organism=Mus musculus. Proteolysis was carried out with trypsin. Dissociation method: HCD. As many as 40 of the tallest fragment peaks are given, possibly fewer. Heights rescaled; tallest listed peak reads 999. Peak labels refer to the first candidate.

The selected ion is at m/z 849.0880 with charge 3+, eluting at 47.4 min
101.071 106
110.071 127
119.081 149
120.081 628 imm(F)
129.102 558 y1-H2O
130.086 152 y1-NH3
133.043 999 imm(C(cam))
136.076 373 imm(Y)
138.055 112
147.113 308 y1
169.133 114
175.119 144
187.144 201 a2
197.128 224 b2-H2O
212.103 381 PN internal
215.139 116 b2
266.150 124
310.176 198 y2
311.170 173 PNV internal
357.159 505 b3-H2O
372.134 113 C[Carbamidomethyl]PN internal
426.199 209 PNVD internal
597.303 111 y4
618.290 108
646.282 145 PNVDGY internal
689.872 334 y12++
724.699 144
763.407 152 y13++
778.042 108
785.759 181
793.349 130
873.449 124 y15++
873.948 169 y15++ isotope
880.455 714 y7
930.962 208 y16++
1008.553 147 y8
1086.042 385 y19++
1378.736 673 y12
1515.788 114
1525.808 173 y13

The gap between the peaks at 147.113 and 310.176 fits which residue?
The gap is 163.063, which matches tyrosine (Y), residue mass 163.063.

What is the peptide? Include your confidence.
ITC[Carbamidomethyl]PNVDGYFPSSVKPSVTWYK
Assignment confidence: 99%

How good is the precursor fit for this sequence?
The calculated m/z comes out at 849.0859, for an error of +2.5 ppm.

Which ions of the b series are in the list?
b2.